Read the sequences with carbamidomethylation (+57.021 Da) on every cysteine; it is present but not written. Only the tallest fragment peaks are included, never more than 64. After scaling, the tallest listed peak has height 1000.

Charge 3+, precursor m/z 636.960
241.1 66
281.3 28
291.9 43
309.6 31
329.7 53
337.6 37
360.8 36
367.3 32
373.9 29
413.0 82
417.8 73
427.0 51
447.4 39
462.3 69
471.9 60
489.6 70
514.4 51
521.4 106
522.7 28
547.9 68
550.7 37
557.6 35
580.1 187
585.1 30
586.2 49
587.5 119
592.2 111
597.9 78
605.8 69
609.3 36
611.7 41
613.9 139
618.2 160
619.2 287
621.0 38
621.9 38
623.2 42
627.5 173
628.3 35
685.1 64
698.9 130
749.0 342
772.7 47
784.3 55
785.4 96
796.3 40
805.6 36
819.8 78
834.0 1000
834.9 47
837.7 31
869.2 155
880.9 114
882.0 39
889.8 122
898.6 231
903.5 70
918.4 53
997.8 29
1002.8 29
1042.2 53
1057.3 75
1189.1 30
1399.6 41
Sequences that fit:
1. IEGITDLADESDRDGM(+15.99)R (0.90)
Mods: oxidation on M16 | Theoretical neutral mass: 1907.8531 Da | Cleavages seen: 5 of 16 | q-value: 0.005 | Species: Trichococcus patagoniensis | Observed mass: 1907.858 Da | Stretches of unproven order: D6-R17
Peak labels:
y15++	834.0
y13++	749.0
y16++	898.6
y16-H2O++ or y16-NH3++	889.8
b15-H2O++ or a8	785.4
b4	413.0
b5	514.4
y14++	805.6

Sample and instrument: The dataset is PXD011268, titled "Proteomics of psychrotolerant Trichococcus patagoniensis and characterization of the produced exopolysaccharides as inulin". The biological material was derived from Trichococcus patagoniensis. Sample conditions: strain: DSM 18806T; material: cells; treatment: growth at 30 °C; extract: French press lysate, in-gel tryptic digest; fraction: gel slice a. Proteolysis was carried out with trypsin. These are CID spectra acquired on LTQ Orbitrap. Fragment masses are of low resolution, good to about 0.5 m/z.